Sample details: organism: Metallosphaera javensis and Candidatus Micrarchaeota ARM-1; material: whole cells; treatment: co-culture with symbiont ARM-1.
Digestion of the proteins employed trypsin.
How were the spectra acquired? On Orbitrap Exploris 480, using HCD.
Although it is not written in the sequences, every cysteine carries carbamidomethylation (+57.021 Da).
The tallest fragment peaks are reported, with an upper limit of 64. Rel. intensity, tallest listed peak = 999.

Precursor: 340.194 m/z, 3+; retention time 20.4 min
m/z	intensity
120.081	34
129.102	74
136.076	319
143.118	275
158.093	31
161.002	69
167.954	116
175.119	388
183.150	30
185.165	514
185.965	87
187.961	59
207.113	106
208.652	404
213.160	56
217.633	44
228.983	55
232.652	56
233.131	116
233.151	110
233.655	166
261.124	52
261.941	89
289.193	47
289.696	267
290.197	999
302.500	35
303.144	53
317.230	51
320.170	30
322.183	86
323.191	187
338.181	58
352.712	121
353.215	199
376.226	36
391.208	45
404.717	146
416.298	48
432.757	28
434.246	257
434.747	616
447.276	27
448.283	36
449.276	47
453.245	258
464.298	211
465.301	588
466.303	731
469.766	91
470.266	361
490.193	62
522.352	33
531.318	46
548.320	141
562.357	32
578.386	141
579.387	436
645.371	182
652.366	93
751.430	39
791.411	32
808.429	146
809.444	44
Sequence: LPYNDVK[Methyl]R (0.90)
Modifications: methylation on K7 | Theoretical neutral mass: 1017.5607 Da | Intensity explained: 23% | Bonds covered: 7 of 7 | Residues whose order the peaks leave open: none
Peak identities:
120.081	34	none
129.102	74	none
136.076	319	Imm-Y
143.118	275	none
158.093	31	y1-NH3
161.002	69	none
167.954	116	none
175.119	388	y1
183.150	30	a2
185.165	514	none
185.965	87	none
187.961	59	none
207.113	106	none
208.652	404	y3++
213.160	56	none
217.633	44	none
228.983	55	none
232.652	56	none
233.131	116	none
233.151	110	none
233.655	166	none
261.124	52	none
261.941	89	none
289.193	47	none
289.696	267	none
290.197	999	none
302.500	35	y7+++
303.144	53	none
317.230	51	y2
320.170	30	none
322.183	86	none
323.191	187	y5++
338.181	58	none
352.712	121	none
353.215	199	none
376.226	36	none
391.208	45	none
404.717	146	y6++
416.298	48	y3
432.757	28	none
434.246	257	none
434.747	616	none
447.276	27	none
448.283	36	none
449.276	47	none
453.245	258	y7++
464.298	211	none
465.301	588	none
466.303	731	none
469.766	91	none
470.266	361	none
490.193	62	int(PYND)
522.352	33	none
531.318	46	y4
548.320	141	none
562.357	32	none
578.386	141	none
579.387	436	none
645.371	182	y5
652.366	93	none
751.430	39	none
791.411	32	y6-NH3
808.429	146	y6
809.444	44	none